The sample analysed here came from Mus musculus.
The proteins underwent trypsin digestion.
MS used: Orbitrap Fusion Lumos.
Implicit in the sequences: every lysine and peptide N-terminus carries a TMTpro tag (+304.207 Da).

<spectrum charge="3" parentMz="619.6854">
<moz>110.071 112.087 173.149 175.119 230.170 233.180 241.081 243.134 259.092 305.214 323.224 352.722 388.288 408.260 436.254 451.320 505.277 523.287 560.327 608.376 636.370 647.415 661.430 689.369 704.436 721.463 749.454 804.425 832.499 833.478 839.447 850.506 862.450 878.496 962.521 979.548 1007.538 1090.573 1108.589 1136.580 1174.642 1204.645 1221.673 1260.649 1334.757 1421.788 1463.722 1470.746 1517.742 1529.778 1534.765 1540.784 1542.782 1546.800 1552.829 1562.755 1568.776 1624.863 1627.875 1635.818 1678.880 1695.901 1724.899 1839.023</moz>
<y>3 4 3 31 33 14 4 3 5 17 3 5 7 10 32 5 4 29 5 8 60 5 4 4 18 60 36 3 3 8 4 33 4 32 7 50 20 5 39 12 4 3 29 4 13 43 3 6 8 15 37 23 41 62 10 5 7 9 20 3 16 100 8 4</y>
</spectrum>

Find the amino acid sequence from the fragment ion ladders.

The precursor, m/z 619.6854 with charge state 3+, has neutral mass 1856.034 Da.

y series, reading in from the C-terminus, initial value water plus a proton (19.018):
y1 175.119: +156.101 = R
y? 721.463: +546.344 = tentatively K(+304.21) + N, order unknown
y? 850.506: +129.043 = E
y? 979.548: +129.042 = E
y? 1108.589: +129.041 = E
y? 1221.673: +113.084 = L/I
y? 1334.757: +113.084 = L/I
y? 1421.788: +87.031 = S
Remaining mass between the last y ion and MH+: 435.25 = M with the terminal +304.21

b series, read from the N-terminus, beginning at a proton (1.007):
b1 436.254: +435.247 = M with the terminal +304.21
b2 523.287: +87.033 = S
b3 636.370: +113.083 = L/I
b4 749.454: +113.084 = L/I
b5 878.496: +129.042 = E
b6 1007.538: +129.042 = E
b7 1136.580: +129.042 = E

That gives MSLLEEE[546.344 Da]R; these steps do not settle the rest. L is written for L/I.

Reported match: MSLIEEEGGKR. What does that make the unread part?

The gap of 546.344 is GGK(tmtpro), calculated 546.345.
Whole peptide: calculated 1856.032 Da, measured 1856.034.

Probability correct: 0.99
Assigned peaks: imm R-NH3 = 112.09, y1 = 175.12, int(EE-H2O) = 241.08, int(IE) = 243.13, int(EE) = 259.09, tag ion = 305.21, y4-NH3^2+ = 352.72, a1 = 408.26, b1 = 436.25, b2-H2O = 505.28, b2 = 523.29, a3 = 608.38, b3 = 636.37, y3-NH3 = 647.42, y4-NH3 = 704.44, y4 = 721.46, b4 = 749.45, y5-H2O = 832.50, y5-NH3 = 833.48, y5 = 850.51, b5 = 878.50, y6-NH3 = 962.52, y6 = 979.55, b6 = 1007.54, y7-H2O = 1090.57, y7 = 1108.59, b7 = 1136.58, y8-NH3 = 1204.65, y8 = 1221.67, y9 = 1334.76, y10 = 1421.79